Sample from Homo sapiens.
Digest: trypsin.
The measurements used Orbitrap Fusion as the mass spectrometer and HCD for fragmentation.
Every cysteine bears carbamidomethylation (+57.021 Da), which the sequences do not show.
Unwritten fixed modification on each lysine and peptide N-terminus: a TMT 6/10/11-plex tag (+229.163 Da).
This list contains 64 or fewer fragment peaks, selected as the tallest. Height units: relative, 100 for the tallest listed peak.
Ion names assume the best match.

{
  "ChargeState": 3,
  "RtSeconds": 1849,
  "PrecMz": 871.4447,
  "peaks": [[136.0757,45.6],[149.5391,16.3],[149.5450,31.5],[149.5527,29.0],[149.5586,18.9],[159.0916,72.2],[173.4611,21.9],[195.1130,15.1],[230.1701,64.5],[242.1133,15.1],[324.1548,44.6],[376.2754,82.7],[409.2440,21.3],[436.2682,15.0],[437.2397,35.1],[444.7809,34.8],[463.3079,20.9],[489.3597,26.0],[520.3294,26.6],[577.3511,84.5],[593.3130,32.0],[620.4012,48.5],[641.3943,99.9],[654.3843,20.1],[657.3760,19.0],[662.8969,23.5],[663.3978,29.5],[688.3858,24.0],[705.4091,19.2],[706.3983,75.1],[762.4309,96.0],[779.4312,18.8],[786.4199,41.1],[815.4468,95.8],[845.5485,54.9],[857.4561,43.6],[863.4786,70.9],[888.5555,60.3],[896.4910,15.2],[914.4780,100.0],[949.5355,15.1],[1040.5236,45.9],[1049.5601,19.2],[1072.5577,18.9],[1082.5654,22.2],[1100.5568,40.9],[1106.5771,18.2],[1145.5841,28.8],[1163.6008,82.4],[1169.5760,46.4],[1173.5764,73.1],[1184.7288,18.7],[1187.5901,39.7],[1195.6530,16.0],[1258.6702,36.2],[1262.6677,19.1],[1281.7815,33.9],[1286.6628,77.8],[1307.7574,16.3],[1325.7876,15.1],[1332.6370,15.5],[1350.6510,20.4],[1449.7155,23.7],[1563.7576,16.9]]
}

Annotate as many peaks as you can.
immonium Y 136.0757 | immonium W 159.0916 | tag ion 230.1701 | y1 376.2754 | y2 463.3079 | y3 520.3294 | y4 577.3511 | b4 657.3760 | y5-NH3 688.3858 | y5 705.4091 | y6 762.4309 | b5 786.4199 | b6 857.4561 | y7 863.4786 | b7 914.4780 | y8 1049.5601 | a8 1072.5577 | b8 1100.5568 | y9 1106.5771 | y10-H2O 1145.5841 | y10 1163.6008 | b9-H2O 1169.5760 | b9 1187.5901 | y11 1262.6677 | b10-H2O 1332.6370 | b10 1350.6510 | b11 1449.7155 | b13 1563.7576

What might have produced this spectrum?
  GQIEEAGWSYVGGWTGQGGSK	0.99

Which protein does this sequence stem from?
ATP-dependent 6-phosphofructokinase, muscle type (PFKM, P08237), residues 446 to 466.

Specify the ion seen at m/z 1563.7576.
The ion b13 gives the peak at m/z 1563.7576; it corresponds to the first 13 residues (GQIEEAGWSYVGG), charge 1+.

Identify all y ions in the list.
y1, y2, y3, y4, y5, y6, y7, y8, y9, y10 and y11.

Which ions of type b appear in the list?
b4, b5, b6, b7, b8, b9, b10, b11 and b13.